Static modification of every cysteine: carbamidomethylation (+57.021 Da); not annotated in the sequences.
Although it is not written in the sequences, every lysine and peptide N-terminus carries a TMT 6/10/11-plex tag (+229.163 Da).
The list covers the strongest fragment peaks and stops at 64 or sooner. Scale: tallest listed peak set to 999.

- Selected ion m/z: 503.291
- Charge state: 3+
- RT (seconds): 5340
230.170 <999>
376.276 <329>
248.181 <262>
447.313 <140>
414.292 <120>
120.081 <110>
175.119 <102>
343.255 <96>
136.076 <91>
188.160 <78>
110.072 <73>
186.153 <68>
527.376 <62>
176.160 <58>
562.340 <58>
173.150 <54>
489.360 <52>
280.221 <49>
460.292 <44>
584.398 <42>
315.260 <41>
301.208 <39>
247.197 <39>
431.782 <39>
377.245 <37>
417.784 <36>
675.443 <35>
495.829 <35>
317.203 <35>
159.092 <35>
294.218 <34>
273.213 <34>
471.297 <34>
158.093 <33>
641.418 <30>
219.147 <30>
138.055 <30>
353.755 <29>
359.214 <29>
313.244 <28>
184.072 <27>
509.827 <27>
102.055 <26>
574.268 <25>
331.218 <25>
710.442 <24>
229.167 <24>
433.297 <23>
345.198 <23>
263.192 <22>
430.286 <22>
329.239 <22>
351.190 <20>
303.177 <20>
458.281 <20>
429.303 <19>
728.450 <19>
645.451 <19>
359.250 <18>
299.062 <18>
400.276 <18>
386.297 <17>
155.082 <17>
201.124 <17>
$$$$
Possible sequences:
1) LAIGGSAM(+15.99)DAK	almost certain
Mods: oxidation on M8; Molecular formula: C59[13C]8H116N14[15N]2O20S; Theoretical neutral mass: 1506.8482 Da; Matched intensity: 50%; Cleavages seen: 9 of 10; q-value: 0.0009; Source protein: Nucleoside-diphosphate kinase (EMIHUDRAFT_451959, R1DXV0); Order not shown by the fragments: A7-M8
Matched peaks: y1 (376.276); y2 (447.313); y3 (562.340); b1 (343.255); b2 (414.292); b3 (527.376); b4 (584.398); b5 (641.418); b6 (728.450); y1-NH3 (359.250); y2-H2O (429.303); y2-NH3 (430.286); b6-H2O (710.442); a1 (315.260); a2 (386.297); tag ion (230.170)

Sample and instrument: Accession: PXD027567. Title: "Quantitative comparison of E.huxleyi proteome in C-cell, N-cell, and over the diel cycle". This sample is of Emiliania huxleyi origin. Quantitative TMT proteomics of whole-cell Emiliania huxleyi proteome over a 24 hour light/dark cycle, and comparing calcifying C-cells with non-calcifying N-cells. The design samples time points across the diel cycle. Protease for the digest: trypsin. The measurements used Q Exactive HF as the mass spectrometer and HCD for fragmentation.